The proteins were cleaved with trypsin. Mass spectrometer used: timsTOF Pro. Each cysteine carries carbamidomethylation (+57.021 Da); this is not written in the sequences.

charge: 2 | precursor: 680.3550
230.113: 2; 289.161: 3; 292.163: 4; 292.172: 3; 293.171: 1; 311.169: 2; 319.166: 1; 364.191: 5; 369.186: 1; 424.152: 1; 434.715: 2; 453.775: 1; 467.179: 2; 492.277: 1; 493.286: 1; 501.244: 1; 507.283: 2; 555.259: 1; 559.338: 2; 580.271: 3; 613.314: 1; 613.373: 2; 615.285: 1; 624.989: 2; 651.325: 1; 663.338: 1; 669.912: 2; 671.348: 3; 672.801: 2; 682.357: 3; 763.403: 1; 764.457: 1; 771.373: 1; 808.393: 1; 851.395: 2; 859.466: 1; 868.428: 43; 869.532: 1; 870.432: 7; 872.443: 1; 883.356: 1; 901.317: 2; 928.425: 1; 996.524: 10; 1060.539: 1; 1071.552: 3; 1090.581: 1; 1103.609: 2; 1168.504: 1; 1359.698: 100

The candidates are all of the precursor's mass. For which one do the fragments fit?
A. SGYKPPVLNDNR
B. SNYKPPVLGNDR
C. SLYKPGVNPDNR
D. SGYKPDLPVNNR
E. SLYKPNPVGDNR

C. Number of matched b and y ions: 2 for A, 0 for B, 11 for C, 2 for D and 8 for E.

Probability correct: 99%
Labelled peaks: y2 289.16, y4 501.24, y5 615.29, y7 771.37, y8 868.43, y8²⁺ 434.72, y9 996.52, b3 364.19, b4 492.28, b8 859.47, b10 1071.55, y8-NH3 851.40, parent-H2O²⁺ 671.35, parent 1359.70, internal VNP 311.17, internal PGVNPD 580.27